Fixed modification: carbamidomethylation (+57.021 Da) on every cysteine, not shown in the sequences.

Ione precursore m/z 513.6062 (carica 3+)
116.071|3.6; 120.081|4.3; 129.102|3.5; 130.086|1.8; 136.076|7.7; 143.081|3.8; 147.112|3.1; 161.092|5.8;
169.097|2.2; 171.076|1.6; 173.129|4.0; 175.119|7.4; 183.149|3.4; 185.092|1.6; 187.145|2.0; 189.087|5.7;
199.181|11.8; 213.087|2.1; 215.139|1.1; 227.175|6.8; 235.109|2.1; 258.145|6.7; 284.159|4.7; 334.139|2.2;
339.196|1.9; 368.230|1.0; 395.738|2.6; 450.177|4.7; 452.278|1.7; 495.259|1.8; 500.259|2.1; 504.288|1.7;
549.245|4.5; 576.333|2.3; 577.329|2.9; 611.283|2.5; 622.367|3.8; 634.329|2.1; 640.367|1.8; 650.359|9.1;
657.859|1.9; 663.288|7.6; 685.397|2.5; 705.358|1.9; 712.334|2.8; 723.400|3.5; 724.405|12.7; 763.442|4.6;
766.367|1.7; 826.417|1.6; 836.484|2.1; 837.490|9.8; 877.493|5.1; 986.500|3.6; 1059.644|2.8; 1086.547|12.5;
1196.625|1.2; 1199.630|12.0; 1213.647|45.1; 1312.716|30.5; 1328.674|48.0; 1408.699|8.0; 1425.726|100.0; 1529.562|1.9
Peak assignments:
| m/z | ion |
|---|---|
| 175.119 | y1 |
| 450.177 | y3 |
| 549.245 | y4 |
| 663.288 | y5 |
| 986.500 | y8 |
| 1213.647 | y10 |
| 1328.674 | y11 |
| 1425.726 | y12 |
| 650.359 | b6 |
| 763.442 | b7 |
| 1196.625 | y10-NH3 |
| 1408.699 | y12-NH3 |
| 183.149 | a2 |
| 622.367 | a6 |
| 185.092 | internal PD-CO |
| 199.181 | internal LI-CO |
| 213.087 | internal PD |
| 227.175 | internal LI |
Candidates, best first:
  LPDARPLINVCDR | 99%
Modifications: only the fixed ones
Elemental formula: C65H111N21O20S
Calculated mass: 1537.8035 Da
Cleavages seen: 10 of 12
Neutral mass: 1537.797 Da

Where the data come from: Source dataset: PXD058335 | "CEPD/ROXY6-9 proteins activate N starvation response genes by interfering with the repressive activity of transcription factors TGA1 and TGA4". Source organism: Arabidopsis thaliana. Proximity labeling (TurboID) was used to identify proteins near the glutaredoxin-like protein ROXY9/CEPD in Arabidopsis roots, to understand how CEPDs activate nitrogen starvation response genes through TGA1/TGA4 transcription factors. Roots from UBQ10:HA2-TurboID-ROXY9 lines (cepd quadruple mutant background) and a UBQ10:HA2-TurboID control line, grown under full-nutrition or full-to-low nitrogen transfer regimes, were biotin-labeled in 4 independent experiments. Sample details: strain: Col-0; material: root; treatment: biotin 150 µM, 1 h; extract: streptavidin pull-down of biotinylated proteins. The sample was digested using trypsin. Instrument: Q Exactive HF. Fragment peaks have been charge-reduced to 1+ wherever their charge could be determined.